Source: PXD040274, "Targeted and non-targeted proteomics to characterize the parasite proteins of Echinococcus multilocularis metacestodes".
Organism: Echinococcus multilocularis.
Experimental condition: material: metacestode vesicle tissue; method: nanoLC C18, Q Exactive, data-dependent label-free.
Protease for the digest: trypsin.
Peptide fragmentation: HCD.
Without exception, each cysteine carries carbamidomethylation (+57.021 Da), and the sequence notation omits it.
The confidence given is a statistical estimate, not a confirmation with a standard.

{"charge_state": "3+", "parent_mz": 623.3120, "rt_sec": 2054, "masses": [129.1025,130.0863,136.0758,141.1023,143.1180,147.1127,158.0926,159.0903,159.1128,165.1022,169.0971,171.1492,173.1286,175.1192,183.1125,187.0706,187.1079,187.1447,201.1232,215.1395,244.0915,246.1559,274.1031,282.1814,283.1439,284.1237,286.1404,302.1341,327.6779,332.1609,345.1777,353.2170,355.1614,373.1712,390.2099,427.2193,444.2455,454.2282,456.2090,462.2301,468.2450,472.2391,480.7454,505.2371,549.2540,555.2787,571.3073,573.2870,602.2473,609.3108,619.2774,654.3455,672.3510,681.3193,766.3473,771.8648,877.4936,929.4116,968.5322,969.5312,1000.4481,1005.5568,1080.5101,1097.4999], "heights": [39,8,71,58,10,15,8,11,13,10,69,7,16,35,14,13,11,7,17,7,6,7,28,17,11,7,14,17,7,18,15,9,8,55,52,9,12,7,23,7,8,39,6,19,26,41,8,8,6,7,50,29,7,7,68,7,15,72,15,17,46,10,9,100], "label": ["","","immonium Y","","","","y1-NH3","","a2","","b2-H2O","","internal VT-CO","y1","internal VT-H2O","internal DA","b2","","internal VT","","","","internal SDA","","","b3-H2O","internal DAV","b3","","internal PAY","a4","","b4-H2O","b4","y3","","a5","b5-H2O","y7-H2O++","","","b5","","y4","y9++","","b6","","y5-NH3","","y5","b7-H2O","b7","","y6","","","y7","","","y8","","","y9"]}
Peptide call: VSDAVVTVPAYFNDSQR
Confidence: very strong, 99%
Other candidates: none found
Modified residues: none | Error: +1.6 ppm | Intensity explained: 72% | Bonds covered: 14 of 16 | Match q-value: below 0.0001 | From protein: Heat shock 70 kDa protein 4 (EmuJ_001085400, A0A068YEZ5) | Location: 139-155 | Observed mass: 1866.914 Da